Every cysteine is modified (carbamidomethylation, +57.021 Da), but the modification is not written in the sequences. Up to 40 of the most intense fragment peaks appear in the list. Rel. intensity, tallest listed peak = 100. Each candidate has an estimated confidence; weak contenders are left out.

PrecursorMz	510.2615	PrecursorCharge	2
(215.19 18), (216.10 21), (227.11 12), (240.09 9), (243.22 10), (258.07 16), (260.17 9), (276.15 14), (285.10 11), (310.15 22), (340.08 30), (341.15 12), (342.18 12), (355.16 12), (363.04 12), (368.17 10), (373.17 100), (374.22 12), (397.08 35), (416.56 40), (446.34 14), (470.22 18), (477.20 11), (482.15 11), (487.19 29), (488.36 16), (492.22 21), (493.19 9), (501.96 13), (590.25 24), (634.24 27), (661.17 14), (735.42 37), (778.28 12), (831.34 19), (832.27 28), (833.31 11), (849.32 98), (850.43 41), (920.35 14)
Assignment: AVNTFNPEK
Conf.: 99%
PTMs: none
Calculated mass: 1018.5084 Da
Precursor error: +0.1 ppm
Share of listed intensity explained: 50%
Cleavages seen: 6 of 8
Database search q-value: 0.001
Protein match: RNA polymerase sigma-E factor (sigE, P06222)
Organism: Bacillus subtilis
Observed mass: 1018.508 Da
Peak identities: 276.15: y2, 373.17: y3, 487.19: y4, 634.24: y5, 735.42: y6, 849.32: y7, 285.10: b3, 258.07: y2-18, 355.16: y3-18, 470.22: y4-17, 831.34: y7-18, 368.17: b4-18 or y6(2+), 374.22: y3 13C, 850.43: y7 13C

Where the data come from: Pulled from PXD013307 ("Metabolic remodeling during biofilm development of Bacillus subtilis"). Sample origin: Bacillus subtilis subsp. subtilis NCIB 3610 = ATCC 6051 = DSM 10. Experimental condition: strain: NCIB 3610; material: pellicle biofilm cells; time: 32 h. Cleavage enzyme: trypsin. Tandem mass spectra were obtained by HCD. Fragment masses are of low resolution, good to about 0.5 m/z.